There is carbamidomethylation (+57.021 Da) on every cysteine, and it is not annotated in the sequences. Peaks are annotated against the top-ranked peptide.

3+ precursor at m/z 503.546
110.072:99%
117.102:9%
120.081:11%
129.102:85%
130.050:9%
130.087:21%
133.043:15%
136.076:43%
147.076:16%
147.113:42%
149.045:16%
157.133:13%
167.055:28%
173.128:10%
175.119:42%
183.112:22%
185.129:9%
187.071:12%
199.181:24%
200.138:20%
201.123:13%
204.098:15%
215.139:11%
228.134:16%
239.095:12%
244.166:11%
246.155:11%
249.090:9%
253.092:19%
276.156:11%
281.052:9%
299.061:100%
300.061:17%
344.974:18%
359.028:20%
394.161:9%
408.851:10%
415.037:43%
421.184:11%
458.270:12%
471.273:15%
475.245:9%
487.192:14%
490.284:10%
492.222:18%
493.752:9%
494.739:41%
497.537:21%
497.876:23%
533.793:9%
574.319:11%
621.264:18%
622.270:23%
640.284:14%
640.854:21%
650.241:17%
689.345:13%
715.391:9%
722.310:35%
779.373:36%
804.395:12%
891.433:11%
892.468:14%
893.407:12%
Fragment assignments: y1 +R 175.119 | y3 +MD 421.184 | y4 +A 492.222 | y5 +E 621.264 | y6 +T 722.310 | b2 +HD 253.092 | b4 +YA 487.192 | b6²⁺ +YH 394.161 | p-H2O³⁺ 497.537 | immonium H 110.072 | immonium Y 136.076 | p-H2O³⁺+i 497.876
Matches:
  HDYAYHTEAMDR - 99%
Calculated monoisotopic mass: 1507.6150 Da
Precursor neutral mass: 1507.616 Da
Stretches of unproven order: H1-D2, Y3-A4, Y5-H6, M10-D11

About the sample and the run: The peptides result from digestion with trypsin.